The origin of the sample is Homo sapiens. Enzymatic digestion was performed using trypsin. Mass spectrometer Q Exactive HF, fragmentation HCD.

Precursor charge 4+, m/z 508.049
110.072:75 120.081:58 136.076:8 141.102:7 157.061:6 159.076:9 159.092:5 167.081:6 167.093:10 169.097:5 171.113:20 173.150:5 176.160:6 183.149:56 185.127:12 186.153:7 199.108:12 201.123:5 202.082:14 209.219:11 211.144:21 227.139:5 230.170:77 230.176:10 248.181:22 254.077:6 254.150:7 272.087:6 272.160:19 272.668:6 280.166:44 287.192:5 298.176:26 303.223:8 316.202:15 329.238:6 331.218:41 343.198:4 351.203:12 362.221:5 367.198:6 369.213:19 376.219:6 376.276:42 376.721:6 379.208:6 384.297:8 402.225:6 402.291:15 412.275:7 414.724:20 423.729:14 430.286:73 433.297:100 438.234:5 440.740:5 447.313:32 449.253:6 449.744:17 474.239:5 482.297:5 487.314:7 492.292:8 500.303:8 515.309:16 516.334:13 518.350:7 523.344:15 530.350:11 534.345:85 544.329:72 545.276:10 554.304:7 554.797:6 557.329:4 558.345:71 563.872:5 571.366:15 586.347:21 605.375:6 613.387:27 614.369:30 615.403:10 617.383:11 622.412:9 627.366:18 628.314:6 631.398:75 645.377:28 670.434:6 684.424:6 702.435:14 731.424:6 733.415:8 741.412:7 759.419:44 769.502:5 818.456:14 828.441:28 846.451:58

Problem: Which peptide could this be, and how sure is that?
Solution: (tmt)-TVQSNSPISALAPTGK(tmt)
ID confidence: 99%

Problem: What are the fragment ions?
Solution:
141.102,internal AP-CO
159.076,internal SA
169.097,internal AP
171.113,internal PT-CO
183.149,internal PI-CO
185.127,internal AL
199.108,internal PT
201.123,internal IS
202.082,internal SN
211.144,internal PI
230.170,tag ion
254.150,internal ISA-H2O
272.160,internal ISA
280.166,internal SPI-H2O
298.176,internal SPI
303.223,a1
316.202,y4++
331.218,b1
343.198,internal SALA
369.213,internal PISA
376.276,y1
402.291,a2
412.275,b2-H2O
430.286,b2
433.297,y2
482.297,internal PISAL
516.334,y3-H2O
530.350,a3
534.345,y3
558.345,b3
613.387,y4-H2O
614.369,y4-NH3
617.383,a4
627.366,b4-H2O
631.398,y4
645.377,b4
684.424,y5-H2O
702.435,y5
731.424,a5
741.412,b5-H2O
759.419,b5
818.456,a6
828.441,b6-H2O
846.451,b6

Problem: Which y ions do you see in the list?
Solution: y1, y2, y3, y4 and y5.